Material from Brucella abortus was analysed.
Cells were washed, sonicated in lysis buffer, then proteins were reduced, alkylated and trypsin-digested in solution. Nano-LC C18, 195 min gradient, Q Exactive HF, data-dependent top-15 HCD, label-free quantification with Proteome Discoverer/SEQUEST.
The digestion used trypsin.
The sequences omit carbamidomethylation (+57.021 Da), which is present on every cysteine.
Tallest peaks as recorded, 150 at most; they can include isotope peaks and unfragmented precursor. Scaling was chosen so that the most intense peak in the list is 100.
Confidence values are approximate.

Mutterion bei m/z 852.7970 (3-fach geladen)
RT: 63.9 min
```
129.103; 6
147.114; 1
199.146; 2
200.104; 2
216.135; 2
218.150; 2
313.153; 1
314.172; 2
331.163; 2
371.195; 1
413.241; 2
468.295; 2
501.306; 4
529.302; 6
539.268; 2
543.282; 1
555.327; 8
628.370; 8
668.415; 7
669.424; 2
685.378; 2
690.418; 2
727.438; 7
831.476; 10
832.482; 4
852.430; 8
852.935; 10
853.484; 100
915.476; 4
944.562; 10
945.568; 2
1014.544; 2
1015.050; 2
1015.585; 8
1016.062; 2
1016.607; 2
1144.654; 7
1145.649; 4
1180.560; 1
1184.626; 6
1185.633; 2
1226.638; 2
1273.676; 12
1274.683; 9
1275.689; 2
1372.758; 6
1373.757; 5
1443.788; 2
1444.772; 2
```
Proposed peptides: {"SKDVVVVGGGNTAVEEALYLSHIAK": "confident, 99%"}
Elemental formula: C113H186N30O37
Theoretical neutral mass: 2555.3595 Da
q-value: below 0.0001
Protein: Thioredoxin reductase (trxB, Q57C14)
Position in protein: 146-170
Measured neutral mass: 2555.369 Da
Residues the ladder does not order: S1-K2, G8-T12, E16-A17, H22-I23
Matched peaks: y1 147.11 | y2 218.15 | y4 468.30 | y5 555.33 | y6 668.42 | y7 831.48 | y8 944.56 | y10 1144.65 | y11 1273.68 | y12 1372.76 | y13 1443.79 | y18^2 915.48 | y20^2 1014.54 | b2 216.14 | b3 331.16 | b5 529.30 | b6 628.37 | b7 727.44 | b13 1184.63 | y1-H2O 129.10 | b3-H2O 313.15 | a5 501.31 | internal VV 199.15 | internal DVV 314.17 | internal DVVV 413.24 | y6 13C 669.42 | y7 13C 832.48 | y8 13C 945.57 | y20^2 13C 1015.05 | y10 13C 1145.65 | b13 13C 1185.63 | y11 13C 1274.68 | y11 13C2 1275.69 | y12 13C 1373.76